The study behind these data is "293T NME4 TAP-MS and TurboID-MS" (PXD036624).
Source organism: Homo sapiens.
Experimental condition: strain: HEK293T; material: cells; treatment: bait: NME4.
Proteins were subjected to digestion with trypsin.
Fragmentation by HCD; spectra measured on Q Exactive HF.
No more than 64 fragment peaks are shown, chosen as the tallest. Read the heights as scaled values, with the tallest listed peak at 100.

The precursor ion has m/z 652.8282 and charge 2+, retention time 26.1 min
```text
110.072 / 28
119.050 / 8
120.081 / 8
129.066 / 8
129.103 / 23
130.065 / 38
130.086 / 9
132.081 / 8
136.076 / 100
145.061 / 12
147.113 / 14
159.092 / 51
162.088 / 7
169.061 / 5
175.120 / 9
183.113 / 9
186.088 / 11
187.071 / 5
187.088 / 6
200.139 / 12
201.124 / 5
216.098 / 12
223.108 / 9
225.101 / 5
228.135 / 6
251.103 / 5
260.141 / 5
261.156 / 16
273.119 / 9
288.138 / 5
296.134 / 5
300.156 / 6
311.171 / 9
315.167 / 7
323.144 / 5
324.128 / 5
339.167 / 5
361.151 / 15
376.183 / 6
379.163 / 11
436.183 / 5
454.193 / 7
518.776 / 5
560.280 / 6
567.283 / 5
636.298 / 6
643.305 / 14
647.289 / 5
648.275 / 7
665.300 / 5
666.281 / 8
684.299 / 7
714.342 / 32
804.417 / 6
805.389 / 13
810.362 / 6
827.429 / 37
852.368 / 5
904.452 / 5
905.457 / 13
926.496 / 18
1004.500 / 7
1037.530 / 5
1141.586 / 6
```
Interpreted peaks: no assignments
Proposed peptide: unidentified